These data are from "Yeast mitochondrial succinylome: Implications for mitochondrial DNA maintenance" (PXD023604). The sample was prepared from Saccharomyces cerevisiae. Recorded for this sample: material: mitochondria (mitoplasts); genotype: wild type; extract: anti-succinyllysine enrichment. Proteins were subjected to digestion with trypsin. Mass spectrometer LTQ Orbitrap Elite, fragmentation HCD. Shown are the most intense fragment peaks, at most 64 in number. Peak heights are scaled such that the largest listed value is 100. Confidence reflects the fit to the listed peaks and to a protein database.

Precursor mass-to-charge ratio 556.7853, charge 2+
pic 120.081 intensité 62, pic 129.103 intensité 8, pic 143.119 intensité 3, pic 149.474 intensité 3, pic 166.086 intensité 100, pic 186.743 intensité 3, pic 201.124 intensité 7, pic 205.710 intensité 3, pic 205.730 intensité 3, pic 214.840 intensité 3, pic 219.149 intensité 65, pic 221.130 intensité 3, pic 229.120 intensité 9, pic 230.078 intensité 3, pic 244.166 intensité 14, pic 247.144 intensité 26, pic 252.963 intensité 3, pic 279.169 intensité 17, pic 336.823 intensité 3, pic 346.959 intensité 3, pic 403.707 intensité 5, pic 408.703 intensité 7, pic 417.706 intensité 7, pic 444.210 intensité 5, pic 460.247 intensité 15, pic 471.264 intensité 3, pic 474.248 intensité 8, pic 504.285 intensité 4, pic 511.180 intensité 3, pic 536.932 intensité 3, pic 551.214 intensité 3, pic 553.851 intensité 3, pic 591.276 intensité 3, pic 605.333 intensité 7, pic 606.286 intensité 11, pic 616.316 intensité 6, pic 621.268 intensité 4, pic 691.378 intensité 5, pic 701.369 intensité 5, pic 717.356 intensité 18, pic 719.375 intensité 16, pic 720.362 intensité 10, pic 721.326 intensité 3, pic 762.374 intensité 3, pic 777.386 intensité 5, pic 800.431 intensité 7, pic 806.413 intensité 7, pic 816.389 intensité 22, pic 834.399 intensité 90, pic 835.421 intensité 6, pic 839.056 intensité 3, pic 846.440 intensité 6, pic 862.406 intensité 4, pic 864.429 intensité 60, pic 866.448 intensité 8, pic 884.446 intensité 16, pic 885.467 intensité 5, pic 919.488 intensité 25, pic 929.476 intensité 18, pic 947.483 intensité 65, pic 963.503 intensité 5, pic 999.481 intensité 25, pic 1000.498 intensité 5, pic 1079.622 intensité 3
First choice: LDKFTDGGLF 0.99
Mods: none
Error: +1.0 ppm
Matched intensity: 59%
Backbone bonds with an ion: 8 of 9
Protein match: Cytochrome b-c1 complex subunit 2, mitochondrial (QCR2, P07257)
Residues: 276-285
Protein's organism: Saccharomyces cerevisiae
Neutral mass: 1111.556 Da
Termini: one end was not made by the enzyme
Residues whose order the peaks leave open: K3-F4
Matched peaks: 166.086 y1; 279.169 y2; 884.446 y8; 999.481 y9; 229.120 b2; 504.285 b4; 605.333 b5; 720.362 b6; 777.386 b7; 834.399 b8; 417.706 b8^2+; 947.483 b9; 474.248 b9^2+; 591.276 y6-H2O; 866.448 y8-H2O; 816.389 b8-H2O; 408.703 b8-H2O^2+; 929.476 b9-H2O; 201.124 a2; 806.413 a8; 919.488 a9; 230.078 internal DGG; 120.081 imm(F)